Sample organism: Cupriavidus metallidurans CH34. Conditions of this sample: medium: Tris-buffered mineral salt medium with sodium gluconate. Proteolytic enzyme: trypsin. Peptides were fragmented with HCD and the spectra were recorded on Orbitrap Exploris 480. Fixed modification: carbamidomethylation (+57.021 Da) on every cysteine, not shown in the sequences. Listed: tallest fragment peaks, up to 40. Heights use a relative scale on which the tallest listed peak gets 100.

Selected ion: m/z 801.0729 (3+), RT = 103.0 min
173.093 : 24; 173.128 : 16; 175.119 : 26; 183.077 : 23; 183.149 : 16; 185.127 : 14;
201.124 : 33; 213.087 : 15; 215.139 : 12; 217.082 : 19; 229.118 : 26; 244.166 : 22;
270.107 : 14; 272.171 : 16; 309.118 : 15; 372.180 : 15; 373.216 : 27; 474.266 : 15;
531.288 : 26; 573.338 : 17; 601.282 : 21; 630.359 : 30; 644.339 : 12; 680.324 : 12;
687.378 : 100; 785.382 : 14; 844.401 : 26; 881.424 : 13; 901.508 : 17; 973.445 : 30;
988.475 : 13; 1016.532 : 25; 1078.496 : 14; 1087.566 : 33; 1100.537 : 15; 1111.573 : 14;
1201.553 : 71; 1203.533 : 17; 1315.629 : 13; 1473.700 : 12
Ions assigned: [(175.12, "y1"), (185.13, "internal IA"), (201.12, "internal ID-CO"), (215.14, "internal TI"), (217.08, "internal DT"), (229.12, "internal ID"), (373.22, "y3"), (474.27, "y4"), (531.29, "y5"), (601.28, "b10^2"), (630.36, "y6"), (687.38, "y7"), (844.40, "b7"), (901.51, "y9"), (973.45, "b8"), (1016.53, "y10"), (1087.57, "y11"), (1201.55, "b10")]
First choice: LRELGCDEIDIADTIGVGTPTR, 99%
Mods: only the fixed ones
Formula: C100H169N29O37S
Theoretical neutral mass: 2400.1955 Da
Error: +0.6 ppm
Explained intensity: 62%